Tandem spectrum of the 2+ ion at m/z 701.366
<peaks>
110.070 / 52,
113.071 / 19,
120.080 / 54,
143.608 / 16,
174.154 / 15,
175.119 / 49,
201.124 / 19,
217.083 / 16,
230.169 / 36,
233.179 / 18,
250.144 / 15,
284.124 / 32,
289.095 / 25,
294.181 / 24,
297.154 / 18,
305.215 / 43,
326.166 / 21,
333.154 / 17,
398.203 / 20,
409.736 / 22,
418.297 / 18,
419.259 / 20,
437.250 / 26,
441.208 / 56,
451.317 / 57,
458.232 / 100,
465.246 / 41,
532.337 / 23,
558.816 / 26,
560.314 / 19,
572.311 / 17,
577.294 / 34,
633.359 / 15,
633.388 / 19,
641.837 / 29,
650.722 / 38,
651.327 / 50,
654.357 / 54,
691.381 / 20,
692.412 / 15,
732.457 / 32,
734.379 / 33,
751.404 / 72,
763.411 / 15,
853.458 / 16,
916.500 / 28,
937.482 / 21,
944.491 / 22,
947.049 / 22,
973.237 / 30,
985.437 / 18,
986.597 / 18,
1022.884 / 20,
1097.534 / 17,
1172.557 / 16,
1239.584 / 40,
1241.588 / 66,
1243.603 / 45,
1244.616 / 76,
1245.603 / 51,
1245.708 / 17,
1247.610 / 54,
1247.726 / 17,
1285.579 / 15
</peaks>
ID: [TMTpro]-C[Carbamidomethyl]WPPVPGER
Match confidence: firm
Could also be: none found
Modified residues: a TMTpro tag on the N-terminus and carbamidomethylation on C1 | Explained intensity: 35% | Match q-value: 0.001 | Measured neutral mass: 1400.717 Da
Assigned peaks: y4 = 458.232, y7 = 751.404, y4-NH3 = 441.208, y6 = 654.357, b2 = 651.327, y1 = 175.119, whole tag = 305.215, b1 = 465.246, int(PPVPGE) = 577.294, y7-NH3 = 734.379, int(PGE) = 284.124, a5 = 916.500, a1 = 437.250, int(PPV) = 294.181, b5 = 944.491, y8 = 937.482

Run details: The sample is from Homo sapiens. Experimental condition: run type: fraction series; material: spinal cord tissue; extract: high-pH reversed-phase peptide fraction; fraction: 86. The protease used was trypsin. Peptides were fragmented with HCD and the spectra were recorded on Orbitrap Astral.